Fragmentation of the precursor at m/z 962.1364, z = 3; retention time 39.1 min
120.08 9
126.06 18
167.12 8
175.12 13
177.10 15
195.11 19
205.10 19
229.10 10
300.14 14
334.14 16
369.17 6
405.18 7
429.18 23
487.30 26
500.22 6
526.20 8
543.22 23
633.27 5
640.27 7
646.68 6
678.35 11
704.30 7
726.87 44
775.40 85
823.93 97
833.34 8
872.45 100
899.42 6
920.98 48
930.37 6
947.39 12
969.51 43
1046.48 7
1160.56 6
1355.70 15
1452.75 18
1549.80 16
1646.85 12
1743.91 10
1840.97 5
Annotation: 175.12 = y1 +R, 487.30 = y4 +SPK, 899.42 = y7 +C(+57.02)HD, 1046.48 = y8 +F, 1355.70 = y11 +PVI, 678.35 = y11 2+, 1452.75 = y12 +P, 726.87 = y12 2+, 1549.80 = y13 +P, 775.40 = y13 2+, 1646.85 = y14 +P, 823.93 = y14 2+, 1743.91 = y15 +P, 872.45 = y15 2+, 1840.97 = y16 +P, 920.98 = y16 2+, 969.51 = y17 2+ +P, 205.10 = b2 +GF, 334.14 = b3 +E, 405.18 = b4 +A, 633.27 = b6 +PM, 704.30 = b7 +A, 833.34 = b8 +E, 947.39 = b9 +N, 930.37 = b9-NH3, 177.10 = a2, 167.12 = int. PP-CO, 195.11 = int. PP, 229.10 = int. PM, 300.14 = int. APM, 429.18 = int. EAPM, 543.22 = int. PMAEN, 640.27 = int. PMAENP, 120.08 = imm F
Rank 1: GFEAPMAENPPPPPPPVIFC(+57.02)HDSPKR (0.99)
Mods: carbamidomethylation on C20
Theoretical neutral mass: 2883.3836 Da
Intensity explained: 94%
Measured neutral mass: 2883.387 Da

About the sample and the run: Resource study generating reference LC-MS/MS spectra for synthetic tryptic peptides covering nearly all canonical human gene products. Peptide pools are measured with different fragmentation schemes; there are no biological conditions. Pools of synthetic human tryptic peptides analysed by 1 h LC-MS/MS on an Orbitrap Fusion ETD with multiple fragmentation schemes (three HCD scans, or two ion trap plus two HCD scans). Recorded for this sample: run type: standard. These are HCD spectra. The peptides are synthetic standards.